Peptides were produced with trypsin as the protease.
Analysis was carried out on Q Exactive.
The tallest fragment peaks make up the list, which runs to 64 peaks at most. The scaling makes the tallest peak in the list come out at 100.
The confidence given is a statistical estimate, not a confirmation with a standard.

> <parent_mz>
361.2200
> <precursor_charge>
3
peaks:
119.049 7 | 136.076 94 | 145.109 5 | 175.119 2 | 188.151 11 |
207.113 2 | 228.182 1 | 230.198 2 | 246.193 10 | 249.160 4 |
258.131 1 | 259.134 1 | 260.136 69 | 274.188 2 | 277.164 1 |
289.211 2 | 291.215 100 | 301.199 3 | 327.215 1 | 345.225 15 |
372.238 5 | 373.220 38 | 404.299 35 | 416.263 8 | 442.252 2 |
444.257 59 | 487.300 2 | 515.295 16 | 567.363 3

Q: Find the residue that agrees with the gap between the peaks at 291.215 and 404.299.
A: The peaks are 113.084 apart, matching leucine or isoleucine (L/I) with residue mass 113.084.

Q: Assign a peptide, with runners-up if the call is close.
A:
#1 (+144.10)-DIAAYIK(+144.10)	0.99

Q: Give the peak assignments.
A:
mz,ion
291.215,y1
404.299,y2
567.363,y3
260.136,b1
373.220,b2
444.257,b3
515.295,b4
274.188,y1-NH3
345.225,a2
416.263,a3
487.300,a4
136.076,Y immonium
145.109,whole tag